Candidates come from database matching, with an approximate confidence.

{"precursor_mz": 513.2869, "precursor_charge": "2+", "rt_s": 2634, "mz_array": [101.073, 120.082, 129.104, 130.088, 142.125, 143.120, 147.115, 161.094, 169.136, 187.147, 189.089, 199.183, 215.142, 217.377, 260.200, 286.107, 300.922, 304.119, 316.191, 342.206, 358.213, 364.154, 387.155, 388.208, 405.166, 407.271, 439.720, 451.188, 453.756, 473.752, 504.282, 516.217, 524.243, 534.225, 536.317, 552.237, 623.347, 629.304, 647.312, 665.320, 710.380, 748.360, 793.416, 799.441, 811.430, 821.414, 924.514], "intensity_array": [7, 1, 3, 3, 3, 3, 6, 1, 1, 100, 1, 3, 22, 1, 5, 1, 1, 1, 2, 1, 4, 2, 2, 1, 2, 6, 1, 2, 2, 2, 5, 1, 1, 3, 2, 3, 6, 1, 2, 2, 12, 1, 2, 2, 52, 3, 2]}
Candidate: TLTSSEFLK
Reliability: high
Alternative assignments: -
PTMs: none
Formula: C46H76N10O16
Monoisotopic mass: 1024.5441 Da
Error: +14.8 ppm
Explained intensity: 83%
Cleavages seen: 8 of 8
Order not shown by the fragments: none
Ions assigned:
  120.082 imm(F)
  129.104 y(1)-H2O
  130.088 y(1)-NH3
  147.115 y(1)
  161.094 TS-CO internal
  187.147 a(2)
  189.089 TS internal
  215.142 b(2)
  260.200 y(2)
  286.107 SSE-H2O internal
  304.119 SSE internal
  316.191 b(3)
  364.154 SEF internal
  405.166 TSSE internal
  407.271 y(3)
  451.188 SSEF internal
  453.756 y(8)-H2O(2+)
  504.282 precursor-H2O(2+)
  536.317 y(4)
  623.347 y(5)
  710.380 y(6)
  748.360 b(7)-H2O
  793.416 y(7)-H2O
  811.430 y(7)
  924.514 y(8)

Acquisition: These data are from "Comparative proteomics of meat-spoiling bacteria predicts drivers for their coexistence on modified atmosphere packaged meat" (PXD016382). Sample details: material: bacterial cells; medium: meat simulation medium; time: exponential growth phase. Digestion was done with trypsin. These are HCD spectra acquired on Q Exactive HF-X.